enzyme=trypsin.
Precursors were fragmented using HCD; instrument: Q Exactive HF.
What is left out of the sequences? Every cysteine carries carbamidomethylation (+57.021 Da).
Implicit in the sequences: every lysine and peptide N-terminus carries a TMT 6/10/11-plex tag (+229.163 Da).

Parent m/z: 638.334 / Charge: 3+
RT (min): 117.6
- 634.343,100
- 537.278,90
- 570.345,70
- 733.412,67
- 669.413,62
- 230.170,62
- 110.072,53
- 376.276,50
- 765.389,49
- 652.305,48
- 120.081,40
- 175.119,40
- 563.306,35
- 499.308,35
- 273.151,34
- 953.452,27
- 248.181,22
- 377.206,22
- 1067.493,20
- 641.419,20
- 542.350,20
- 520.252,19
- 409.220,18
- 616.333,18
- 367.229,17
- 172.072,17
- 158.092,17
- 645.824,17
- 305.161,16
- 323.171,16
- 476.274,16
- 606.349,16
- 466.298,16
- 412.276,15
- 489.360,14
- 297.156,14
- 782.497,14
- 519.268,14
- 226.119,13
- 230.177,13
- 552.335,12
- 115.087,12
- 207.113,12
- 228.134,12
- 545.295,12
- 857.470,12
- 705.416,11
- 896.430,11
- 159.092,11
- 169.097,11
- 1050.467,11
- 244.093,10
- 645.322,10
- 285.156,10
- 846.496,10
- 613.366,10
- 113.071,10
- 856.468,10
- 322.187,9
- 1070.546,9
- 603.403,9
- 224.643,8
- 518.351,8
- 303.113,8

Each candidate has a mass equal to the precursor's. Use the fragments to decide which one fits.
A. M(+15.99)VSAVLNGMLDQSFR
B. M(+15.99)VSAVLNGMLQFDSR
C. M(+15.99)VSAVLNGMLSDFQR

Choose A, M(+15.99)VSAVLNGMLDQSFR. Counting the matched b and y ions gives 15 for A, 12 for B and 12 for C.

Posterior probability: 99%
What each peak is:
175.119,y(1)
322.187,y(2)
409.220,y(3)
537.278,y(4)
652.305,y(5)
765.389,y(6)
896.430,y(7)
953.452,y(8)
1067.493,y(9)
377.206,b(1)
476.274,b(2)
563.306,b(3)
634.343,b(4)
733.412,b(5)
846.496,b(6)
158.092,y(1)-NH3
305.161,y(2)-NH3
519.268,y(4)-H2O
520.252,y(4)-NH3
1050.467,y(9)-NH3
412.276,b(2)-CH4SO
499.308,b(3)-CH4SO
545.295,b(3)-H2O
570.345,b(4)-CH4SO
616.333,b(4)-H2O
669.413,b(5)-CH4SO
782.497,b(6)-CH4SO
606.349,a(4)
705.416,a(5)
172.072,internal NG
228.134,internal LN
244.093,internal DQ
285.156,internal LNG
303.113,internal NGM
120.081,F immonium
230.170,cleaved tag